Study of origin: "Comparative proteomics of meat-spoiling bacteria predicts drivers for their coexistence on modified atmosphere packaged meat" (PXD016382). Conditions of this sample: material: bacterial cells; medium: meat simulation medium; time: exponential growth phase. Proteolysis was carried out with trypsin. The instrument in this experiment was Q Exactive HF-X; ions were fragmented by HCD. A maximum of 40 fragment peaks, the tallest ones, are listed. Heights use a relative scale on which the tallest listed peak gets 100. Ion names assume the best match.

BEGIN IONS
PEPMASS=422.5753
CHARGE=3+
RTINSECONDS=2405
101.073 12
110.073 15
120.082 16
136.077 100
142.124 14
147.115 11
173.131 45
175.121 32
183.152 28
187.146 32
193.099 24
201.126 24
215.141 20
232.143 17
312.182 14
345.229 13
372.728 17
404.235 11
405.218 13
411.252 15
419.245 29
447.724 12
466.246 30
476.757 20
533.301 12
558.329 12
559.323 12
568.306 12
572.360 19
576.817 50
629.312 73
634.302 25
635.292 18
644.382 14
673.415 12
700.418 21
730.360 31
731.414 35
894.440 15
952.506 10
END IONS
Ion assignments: 175.121 (y1), 232.143 (y2), 345.229 (y3), 572.360 (y5), 700.418 (y6), 419.245 (y7²⁺), 952.506 (y8), 476.757 (y8²⁺), 533.301 (y9²⁺), 576.817 (y10²⁺), 201.126 (b2), 568.306 (y10-NH3²⁺), 173.131 (a2), 101.073 (immonium Q), 110.073 (immonium H)
Suggested sequence: ISIDHQNLIGR
How sure: 99%
Chemical formula: C54H92N18O17 | Calculated monoisotopic mass: 1264.6888 Da | Error: +12.1 ppm | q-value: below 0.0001 | Source protein: tetrahydrofolate synthase (KIJ07_06420, A0ABS7V4N6) | Residues: 178-188 | Neutral mass: 1264.704 Da | Order taken from the database: N7-L8